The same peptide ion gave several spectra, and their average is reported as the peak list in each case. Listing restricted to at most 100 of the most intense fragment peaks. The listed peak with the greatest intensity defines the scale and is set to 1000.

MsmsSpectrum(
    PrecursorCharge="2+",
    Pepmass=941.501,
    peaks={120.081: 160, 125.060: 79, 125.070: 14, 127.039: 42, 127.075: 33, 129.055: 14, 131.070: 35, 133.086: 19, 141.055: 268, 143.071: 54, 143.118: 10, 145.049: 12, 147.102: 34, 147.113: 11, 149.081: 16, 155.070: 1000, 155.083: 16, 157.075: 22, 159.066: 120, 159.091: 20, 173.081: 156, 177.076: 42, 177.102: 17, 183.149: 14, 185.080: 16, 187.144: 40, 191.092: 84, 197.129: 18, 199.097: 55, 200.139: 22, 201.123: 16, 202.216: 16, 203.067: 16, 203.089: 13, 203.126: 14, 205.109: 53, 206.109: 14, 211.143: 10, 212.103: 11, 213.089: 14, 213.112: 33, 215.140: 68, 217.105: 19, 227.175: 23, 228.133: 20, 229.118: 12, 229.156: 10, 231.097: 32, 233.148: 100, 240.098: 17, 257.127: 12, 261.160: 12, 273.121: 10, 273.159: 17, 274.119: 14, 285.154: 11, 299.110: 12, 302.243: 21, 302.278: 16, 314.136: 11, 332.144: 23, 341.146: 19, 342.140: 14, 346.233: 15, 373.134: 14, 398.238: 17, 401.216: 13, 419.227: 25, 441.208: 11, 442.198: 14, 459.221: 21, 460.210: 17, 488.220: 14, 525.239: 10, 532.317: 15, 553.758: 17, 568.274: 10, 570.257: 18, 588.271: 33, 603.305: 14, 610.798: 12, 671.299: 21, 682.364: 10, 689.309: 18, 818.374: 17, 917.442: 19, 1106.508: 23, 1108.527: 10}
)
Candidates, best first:
- TETQQTFVNGLLGFITL: 99%
Modifications: none
Chemical formula: C86H136N20O27
Monoisotopic mass: 1880.9884 Da
Matched intensity: 15%
Backbone bonds with an ion: 6 of 16
Protein's organism: Escherichia coli
Order taken from the database: T1-E2, Q4-T6, F7-G10, L11-F14, T16-L17
Fragment ions:
| m/z | ion |
|---|---|
| 120.081 | imm(F) |
| 213.089 | b_2-H2O |
| 215.140 | y_2-H2O |
| 231.097 | b_2 |
| 233.148 | y_2 |
| 314.136 | b_3-H2O |
| 332.144 | b_3 |
| 346.233 | y_3 |
| 532.317 | y_5-H2O |
| 671.299 | b_6-H2O |
| 689.309 | b_6 |
| 818.374 | b_7-H2O |
| 917.442 | b_8-H2O |
| 1106.508 | b_10 |

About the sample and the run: The sample is from Escherichia coli. Fragmentation: HCD.